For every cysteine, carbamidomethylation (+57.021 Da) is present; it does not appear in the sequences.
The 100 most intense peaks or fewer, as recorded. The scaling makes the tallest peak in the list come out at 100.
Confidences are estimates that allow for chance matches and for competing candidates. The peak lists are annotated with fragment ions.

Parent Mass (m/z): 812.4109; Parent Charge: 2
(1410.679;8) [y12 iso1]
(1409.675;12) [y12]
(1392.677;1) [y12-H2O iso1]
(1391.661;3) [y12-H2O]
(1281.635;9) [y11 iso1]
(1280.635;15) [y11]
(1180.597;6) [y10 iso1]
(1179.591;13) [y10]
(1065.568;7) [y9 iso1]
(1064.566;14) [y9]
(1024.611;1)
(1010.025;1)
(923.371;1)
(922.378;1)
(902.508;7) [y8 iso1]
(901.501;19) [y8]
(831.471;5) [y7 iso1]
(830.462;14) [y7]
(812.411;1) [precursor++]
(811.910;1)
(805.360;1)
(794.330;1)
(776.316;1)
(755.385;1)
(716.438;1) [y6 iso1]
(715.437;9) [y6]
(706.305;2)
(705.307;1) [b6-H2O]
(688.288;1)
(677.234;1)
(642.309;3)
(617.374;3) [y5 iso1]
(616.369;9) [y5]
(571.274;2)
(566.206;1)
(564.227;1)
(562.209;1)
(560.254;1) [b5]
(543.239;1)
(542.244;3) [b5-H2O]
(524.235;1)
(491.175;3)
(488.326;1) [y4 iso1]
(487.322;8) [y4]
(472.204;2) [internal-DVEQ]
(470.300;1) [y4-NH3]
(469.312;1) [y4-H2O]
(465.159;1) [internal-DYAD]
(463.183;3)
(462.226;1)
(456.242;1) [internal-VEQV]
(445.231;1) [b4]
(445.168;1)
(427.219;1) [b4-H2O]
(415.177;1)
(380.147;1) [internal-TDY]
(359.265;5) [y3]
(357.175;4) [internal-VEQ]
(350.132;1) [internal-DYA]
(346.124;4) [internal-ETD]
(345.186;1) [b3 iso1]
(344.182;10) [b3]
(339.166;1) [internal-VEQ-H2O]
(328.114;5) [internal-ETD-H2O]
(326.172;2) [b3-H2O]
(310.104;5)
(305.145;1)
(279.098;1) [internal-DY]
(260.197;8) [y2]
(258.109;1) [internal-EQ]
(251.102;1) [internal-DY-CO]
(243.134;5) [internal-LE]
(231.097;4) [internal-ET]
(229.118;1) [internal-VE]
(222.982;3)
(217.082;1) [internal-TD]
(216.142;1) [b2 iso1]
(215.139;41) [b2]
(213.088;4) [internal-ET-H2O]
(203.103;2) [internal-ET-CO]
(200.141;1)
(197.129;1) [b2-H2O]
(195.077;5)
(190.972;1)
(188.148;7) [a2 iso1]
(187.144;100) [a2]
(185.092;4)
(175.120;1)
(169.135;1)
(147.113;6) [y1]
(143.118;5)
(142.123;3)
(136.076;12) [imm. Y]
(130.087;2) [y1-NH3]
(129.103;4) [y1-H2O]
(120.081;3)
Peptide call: TLETDYADVEQVLK
Posterior probability: 0.99
Chemical formula: C71H114N16O27
Calculated mass: 1622.8039 Da
Intensity explained: 86%
Bond coverage: 12 of 13
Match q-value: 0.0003
Source protein: HPt domain-containing protein (BJF96_g307, A0A2J8F8H0)
Position in protein: 137-150
Neutral mass: 1622.807 Da
Order taken from the database: T1-L2

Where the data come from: The analysed material came from Verticillium dahliae JR2. The study tests whether the clock proteins Frq and Frh of the plant pathogenic fungus Verticillium dahliae form a complex, and whether this depends on arginine 806 of Frh. GFP pull-downs from strains expressing Frh-GFP or Frh(R806H)-GFP were compared with a wild-type control carrying free GFP, in three biological replicates. Conditions of this sample: strain: JR2; material: mycelium; medium: simulated xylem medium (liquid); time: 2 days. Proteins were subjected to digestion with trypsin. Instrument = Q Exactive HF; fragmentation = HCD.